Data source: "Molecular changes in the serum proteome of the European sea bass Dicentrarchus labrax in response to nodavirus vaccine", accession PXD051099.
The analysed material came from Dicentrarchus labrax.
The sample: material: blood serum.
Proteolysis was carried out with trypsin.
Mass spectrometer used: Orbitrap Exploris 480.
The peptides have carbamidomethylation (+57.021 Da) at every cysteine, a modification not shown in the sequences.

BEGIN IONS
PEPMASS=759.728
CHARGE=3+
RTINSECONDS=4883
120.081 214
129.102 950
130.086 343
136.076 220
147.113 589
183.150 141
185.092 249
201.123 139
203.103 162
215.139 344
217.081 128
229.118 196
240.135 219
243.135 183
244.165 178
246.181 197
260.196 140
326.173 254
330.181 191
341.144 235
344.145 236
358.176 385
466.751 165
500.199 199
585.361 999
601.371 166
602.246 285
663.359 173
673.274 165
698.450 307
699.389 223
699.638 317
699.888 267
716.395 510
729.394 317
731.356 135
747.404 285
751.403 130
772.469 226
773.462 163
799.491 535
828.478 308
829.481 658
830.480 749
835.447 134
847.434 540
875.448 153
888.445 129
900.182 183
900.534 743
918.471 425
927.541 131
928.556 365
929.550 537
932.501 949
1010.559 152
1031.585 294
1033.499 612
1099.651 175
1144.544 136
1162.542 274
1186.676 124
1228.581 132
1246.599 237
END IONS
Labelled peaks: {"y(1) +K": 147.113, "y(2) +L": 260.196, "y(5) +PEV": 585.361, "y(6) +L": 698.450, "y(7) +T": 799.491, "y(8) +T": 900.534, "y(9) +M": 1031.585, "b(6)": 747.404, "b(11)": 1246.599, "y(1)-H2O": 129.102, "y(1)-NH3": 130.086, "b(3)-H2O": 341.144, "b(6)-H2O": 729.394, "b(11)-H2O": 1228.581, "a(2)": 203.103, "int. PEV": 326.173, "int. PGSEE": 500.199, "imm. F": 120.081}
Rank 1: ETQFKLPGSEEMTTLPEVLK
ID confidence: 0.90
Lower-ranked matches: none close
Molecular formula: C101H165N23O34S
Explained intensity: 35%
Backbone bonds with an ion: 8 of 19
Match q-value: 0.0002
Protein: Vitellogenin domain-containing protein (apobb.1, A0A8C4GX89)
Protein positions: 3596-3615
Measured neutral mass: 2276.162 Da
Order not shown by the fragments: E1-L6, P7-E11, P16-V18